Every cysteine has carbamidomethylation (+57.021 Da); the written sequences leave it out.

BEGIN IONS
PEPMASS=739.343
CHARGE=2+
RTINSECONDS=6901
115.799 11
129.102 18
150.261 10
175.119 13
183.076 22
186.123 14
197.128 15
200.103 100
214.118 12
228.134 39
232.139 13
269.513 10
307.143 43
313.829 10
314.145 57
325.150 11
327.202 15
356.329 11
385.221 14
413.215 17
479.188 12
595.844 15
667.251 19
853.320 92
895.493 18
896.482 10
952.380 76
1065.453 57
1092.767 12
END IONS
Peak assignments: 129.10 -> y1-H2O; 183.08 -> b2-NH3; 186.12 -> internal NV-CO; 200.10 -> b2; 214.12 -> internal NV; 307.14 -> y2; 314.15 -> b3; 327.20 -> internal NVL; 385.22 -> a4; 413.22 -> b4; 667.25 -> y5; 853.32 -> y7; 952.38 -> y8; 1065.45 -> y9
Peptide: AQNVLVGENMDCK
Chance of being right: 0.99
Modified residues: only the fixed ones; Formula: C59H100N18O22S2; Bond coverage: 7 of 12; Source protein: non-specific protein-tyrosine kinase (TRIADDRAFT_50482, B3S2E4); Protein positions: 149-161; Neutral mass: 1476.671 Da; Residues whose order the peaks leave open: A1-Q2, G7-E8, N9-D11, C12-K13

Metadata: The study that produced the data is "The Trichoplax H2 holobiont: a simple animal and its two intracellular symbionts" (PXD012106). Species: Trichoplax sp. H2. The proteins underwent trypsin digestion. For these measurements the instrument was Q Exactive and fragmentation was done by HCD.